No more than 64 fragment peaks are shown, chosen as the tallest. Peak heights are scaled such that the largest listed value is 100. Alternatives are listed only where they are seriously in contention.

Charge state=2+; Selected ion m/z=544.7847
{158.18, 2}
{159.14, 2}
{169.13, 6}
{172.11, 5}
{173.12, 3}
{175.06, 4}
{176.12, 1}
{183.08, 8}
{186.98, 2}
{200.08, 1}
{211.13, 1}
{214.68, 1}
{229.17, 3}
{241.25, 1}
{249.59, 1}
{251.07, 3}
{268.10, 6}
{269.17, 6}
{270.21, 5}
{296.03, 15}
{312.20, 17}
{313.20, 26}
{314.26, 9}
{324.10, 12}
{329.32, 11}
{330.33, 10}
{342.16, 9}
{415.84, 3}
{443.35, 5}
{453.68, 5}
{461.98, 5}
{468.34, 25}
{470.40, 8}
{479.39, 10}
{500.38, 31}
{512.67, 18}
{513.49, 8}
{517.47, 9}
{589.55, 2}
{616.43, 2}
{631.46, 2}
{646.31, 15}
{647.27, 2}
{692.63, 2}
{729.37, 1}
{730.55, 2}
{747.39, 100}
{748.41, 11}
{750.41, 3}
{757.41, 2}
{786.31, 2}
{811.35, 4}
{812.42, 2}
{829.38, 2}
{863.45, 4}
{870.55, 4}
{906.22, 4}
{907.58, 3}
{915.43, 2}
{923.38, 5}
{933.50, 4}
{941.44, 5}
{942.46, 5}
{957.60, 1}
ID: (+42.01)-IWTEEQIK 0.75
Peak labels:
mz,ion
517.47,y4
646.31,y5
747.39,y6
933.50,y7
342.16,b2
443.35,b3
829.38,b6
500.38,y4-NH3
324.10,b2-H2O
811.35,b6-H2O
647.27,y5 isotope
748.41,y6 isotope

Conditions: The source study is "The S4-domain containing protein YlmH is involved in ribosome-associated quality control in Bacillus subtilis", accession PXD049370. The material is from Bacillus subtilis subsp. subtilis str. 168. The sample: strain: 168; material: cells; medium: LB; extract: anti-FLAG affinity pull-down, in-gel tryptic digest. Digestion enzyme: trypsin. Instrument of acquisition: Q Exactive Plus. Low-resolution MS/MS; allow 0.5 m/z on fragment masses.